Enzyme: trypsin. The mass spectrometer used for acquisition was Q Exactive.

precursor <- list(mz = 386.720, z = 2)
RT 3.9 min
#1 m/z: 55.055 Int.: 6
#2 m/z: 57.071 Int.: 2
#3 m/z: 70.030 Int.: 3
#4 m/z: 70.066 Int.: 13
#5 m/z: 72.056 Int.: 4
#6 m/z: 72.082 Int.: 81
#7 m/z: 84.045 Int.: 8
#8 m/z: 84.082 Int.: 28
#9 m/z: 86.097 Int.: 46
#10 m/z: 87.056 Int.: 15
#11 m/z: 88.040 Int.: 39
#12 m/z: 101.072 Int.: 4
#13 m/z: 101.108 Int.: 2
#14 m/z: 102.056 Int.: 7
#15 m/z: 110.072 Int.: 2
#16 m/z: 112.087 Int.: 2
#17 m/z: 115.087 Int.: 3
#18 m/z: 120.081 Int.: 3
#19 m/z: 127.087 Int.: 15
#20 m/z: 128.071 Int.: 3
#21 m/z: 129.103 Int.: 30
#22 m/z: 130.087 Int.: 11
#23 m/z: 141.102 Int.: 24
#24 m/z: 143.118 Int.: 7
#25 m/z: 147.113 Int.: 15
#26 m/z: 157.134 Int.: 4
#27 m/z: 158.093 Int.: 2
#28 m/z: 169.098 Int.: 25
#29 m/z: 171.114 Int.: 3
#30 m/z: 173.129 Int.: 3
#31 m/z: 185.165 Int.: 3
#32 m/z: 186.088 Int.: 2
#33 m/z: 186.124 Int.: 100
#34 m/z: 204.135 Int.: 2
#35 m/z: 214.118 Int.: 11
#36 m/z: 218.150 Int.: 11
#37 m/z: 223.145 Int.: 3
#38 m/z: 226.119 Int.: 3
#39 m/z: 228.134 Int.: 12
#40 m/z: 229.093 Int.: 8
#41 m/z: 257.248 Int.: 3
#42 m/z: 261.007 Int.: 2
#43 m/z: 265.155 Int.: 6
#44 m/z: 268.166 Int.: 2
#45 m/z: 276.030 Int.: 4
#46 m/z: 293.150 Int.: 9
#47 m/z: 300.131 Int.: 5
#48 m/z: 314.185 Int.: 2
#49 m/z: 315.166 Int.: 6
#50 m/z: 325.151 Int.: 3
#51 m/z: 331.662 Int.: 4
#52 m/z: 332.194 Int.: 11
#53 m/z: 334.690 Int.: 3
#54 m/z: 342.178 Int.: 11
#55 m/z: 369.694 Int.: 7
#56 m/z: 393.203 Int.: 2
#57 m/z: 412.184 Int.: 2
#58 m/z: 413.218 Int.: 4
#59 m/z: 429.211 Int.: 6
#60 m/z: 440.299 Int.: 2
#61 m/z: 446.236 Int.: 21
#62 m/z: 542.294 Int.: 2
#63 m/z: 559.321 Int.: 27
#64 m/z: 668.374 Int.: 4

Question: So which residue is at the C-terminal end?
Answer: Lysine, written K.

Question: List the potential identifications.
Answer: NVLNNAK - 0.99

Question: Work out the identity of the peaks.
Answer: y(1) 147.113, y(2) 218.150, y(3) 332.194, y(4) 446.236, y(5) 559.321, b(2) 214.118, y(1)-H2O 129.103, y(1)-NH3 130.087, y(3)-H2O 314.185, y(3)-NH3 315.166, y(4)-NH3 429.211, y(5)-NH3 542.294, a(1) 87.056, a(2) 186.124, NA-CO internal 158.093, NA internal 186.088, LN internal 228.134, NN internal 229.093, NNA internal 300.131, LNN internal 342.178, LNNA internal 413.218, V immonium 72.082, K-NH3 immonium 84.082, L/I immonium 86.097, K immonium 101.108